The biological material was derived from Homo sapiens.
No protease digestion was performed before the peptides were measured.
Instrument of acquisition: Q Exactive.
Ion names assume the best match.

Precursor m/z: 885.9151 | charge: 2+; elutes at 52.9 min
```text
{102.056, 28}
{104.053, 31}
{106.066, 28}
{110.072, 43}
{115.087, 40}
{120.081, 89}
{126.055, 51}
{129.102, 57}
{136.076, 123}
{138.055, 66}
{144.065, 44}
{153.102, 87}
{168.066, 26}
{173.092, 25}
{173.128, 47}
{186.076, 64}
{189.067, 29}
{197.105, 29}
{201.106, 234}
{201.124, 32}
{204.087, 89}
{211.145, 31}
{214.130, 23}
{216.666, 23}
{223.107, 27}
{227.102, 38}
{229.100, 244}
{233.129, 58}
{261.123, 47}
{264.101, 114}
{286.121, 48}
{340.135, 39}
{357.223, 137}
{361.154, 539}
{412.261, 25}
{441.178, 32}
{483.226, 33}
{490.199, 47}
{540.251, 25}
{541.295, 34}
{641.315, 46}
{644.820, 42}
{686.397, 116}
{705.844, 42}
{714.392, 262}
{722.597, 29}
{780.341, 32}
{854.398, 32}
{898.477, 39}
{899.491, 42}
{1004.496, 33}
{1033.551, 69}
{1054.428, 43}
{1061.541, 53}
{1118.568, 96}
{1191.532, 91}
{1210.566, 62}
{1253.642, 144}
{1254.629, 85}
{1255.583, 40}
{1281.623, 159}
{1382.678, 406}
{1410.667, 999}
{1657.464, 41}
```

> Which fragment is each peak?
ion	m/z
y3 +MGG	264.101
y4 +P	361.154
y5 +E	490.199
b2 +SI	201.124
b3 +R	357.223
b6 +PPY	714.392
b8 +PS	898.477
b9 +Y	1061.541
b10 +G	1118.568
b11 +Y	1281.623
b11++	641.315
b12 +E	1410.667
b12++	705.844
a2	173.128
a6	686.397
a9	1033.551
a12	1382.678
int(MG)	189.067
int(PM-CO)	201.106
int(EP)	227.102
int(PM)	229.100
int(PY-CO)	233.129
int(PY)	261.123
int(PMG)	286.121
Imm-E	102.056
Imm-M	104.053
Imm-Y	136.076

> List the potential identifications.
1. SIRPPYPSYGYEPMGG - near certain

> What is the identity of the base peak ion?
The identity of the m/z 1410.667 peak is b12: the first 12 residues (SIRPPYPSYGYE), charge 1+.

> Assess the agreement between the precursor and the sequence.
From the calculated m/z, 885.9114, an error of +4.1 ppm follows.

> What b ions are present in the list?
b2, b3, b6, b8, b9, b10, b11 and b12.